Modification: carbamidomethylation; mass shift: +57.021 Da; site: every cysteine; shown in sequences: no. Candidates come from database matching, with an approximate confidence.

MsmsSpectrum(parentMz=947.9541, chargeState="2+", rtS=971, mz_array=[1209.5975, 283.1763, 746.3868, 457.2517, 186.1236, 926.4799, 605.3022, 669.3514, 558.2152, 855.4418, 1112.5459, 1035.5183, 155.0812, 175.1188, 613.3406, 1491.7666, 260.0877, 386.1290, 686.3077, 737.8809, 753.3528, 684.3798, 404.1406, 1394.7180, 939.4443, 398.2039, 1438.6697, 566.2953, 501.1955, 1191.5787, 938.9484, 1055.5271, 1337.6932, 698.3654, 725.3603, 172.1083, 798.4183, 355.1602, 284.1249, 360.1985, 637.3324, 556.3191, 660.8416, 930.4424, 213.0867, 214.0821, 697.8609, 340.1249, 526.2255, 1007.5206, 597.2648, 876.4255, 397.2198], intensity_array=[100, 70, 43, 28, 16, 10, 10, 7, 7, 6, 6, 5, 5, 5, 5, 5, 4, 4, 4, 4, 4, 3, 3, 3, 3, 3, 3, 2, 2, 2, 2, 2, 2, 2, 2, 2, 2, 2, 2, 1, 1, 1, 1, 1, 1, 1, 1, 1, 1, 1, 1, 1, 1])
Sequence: GSSGDPGKPGEAGNAGVPGQR - 99%
Mods: none | Formula: C76H123N27O30 | Monoisotopic mass: 1893.8929 Da | Error: +0.4 ppm | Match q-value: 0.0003 | Taxon: Canis lupus | Observed mass: 1893.894 Da
Marked peaks:
- int. PG, 155.08
- y1+, 175.12
- int. GK, 186.12
- int. DP, 213.09
- b3-H2O+, 214.08
- int. SGD, 260.09
- int. PGK, 283.18
- int. PGE, 284.12
- int. PGEA, 355.16
- y3+, 360.20
- b5-H2O+, 386.13
- int. DPGK, 398.20
- b5+, 404.14
- y4+, 457.25
- b6+, 501.20
- int. PGEAGN, 526.23
- y5+, 556.32
- b7+, 558.22
- int. PGKPGE, 566.30
- b14-H2O++, 597.26
- y13++, 605.30
- y6+, 613.34
- y14-NH3++, 660.84
- y14++, 669.35
- y7+, 684.38
- b8+, 686.31
- y15++, 697.86
- y15++ isotope, 698.37
- y16-NH3++, 737.88
- y16++, 746.39
- y8+, 798.42
- y9+, 855.44
- y10+, 926.48
- prec-H2O++, 938.95
- prec-NH3++, 939.44
- y11+, 1055.53
- y12+, 1112.55
- y13-H2O+, 1191.58
- y13+, 1209.60
- y14+, 1337.69
- y15+, 1394.72
- y16+, 1491.77

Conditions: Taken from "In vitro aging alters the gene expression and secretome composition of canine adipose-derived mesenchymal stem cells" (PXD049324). Taxon: Canis lupus familiaris. 48 h serum-free DMEM conditioned medium; TCA/deoxycholate precipitation, DTT/IAA, trypsin digestion; EASY-nLC 1200 C18 2 h gradient; Q Exactive Plus DDA top-12. Conditions of this sample: strain: adipose-derived mesenchymal stem cells; material: secretome (conditioned culture medium); health: healthy donor; medium: serum-free DMEM low glucose, 48 h; extract: TCA/deoxycholate protein precipitation, trypsin digest. For digestion, trypsin was used. Instrument = Q Exactive Plus.